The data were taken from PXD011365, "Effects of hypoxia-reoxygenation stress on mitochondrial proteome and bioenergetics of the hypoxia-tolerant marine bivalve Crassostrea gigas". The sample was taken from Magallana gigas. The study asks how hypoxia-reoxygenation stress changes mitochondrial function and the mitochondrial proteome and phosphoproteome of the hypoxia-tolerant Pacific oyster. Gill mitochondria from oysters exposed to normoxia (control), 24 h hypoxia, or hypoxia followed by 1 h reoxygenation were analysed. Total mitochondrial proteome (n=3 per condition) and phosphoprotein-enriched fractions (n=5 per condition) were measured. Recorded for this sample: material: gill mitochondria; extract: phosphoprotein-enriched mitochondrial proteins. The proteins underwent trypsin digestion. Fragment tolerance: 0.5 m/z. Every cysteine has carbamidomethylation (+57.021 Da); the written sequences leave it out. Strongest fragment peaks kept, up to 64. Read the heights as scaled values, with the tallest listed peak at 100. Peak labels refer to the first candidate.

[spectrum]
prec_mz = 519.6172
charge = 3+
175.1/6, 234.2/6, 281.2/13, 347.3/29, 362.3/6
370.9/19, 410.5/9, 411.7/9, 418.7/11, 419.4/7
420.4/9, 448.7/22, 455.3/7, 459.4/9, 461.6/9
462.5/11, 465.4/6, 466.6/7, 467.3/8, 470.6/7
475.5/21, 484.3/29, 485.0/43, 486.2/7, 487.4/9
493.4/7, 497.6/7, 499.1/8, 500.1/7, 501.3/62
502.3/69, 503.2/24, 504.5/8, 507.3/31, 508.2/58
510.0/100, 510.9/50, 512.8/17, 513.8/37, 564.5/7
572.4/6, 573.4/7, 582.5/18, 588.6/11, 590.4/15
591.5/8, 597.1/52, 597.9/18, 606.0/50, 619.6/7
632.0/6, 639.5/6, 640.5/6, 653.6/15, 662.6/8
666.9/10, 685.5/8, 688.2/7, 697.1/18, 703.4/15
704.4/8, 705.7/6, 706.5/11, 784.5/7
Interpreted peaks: {"234.2": "y2 +SK", "347.3": "y3 +L", "462.5": "y4 +D", "590.4": "y5 +Q", "703.4": "y6 +I", "639.5": "b5", "484.3": "b8²⁺ +SQI", "606.0": "b10²⁺ +QD", "662.6": "b11²⁺ +L", "572.4": "y5-H2O", "493.4": "b4-NH3", "475.5": "b8-H2O²⁺", "597.1": "b10-H2O²⁺", "653.6": "b11-H2O²⁺", "697.1": "b12-H2O²⁺", "513.8": "prec-H2O³⁺", "591.5": "y5 13C", "704.4": "y6 13C"}
Call: QRKPESQIQDLSK
How sure: 0.99
Formula: C65H113N21O23 | Error: -1.3 ppm | Share of listed intensity explained: 30% | Bonds covered: 6 of 12 | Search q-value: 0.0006 | From protein: Tumor necrosis factor ligand superfamily member 14 (CGI_10005109, K1PZD8) | Neutral mass: 1555.830 Da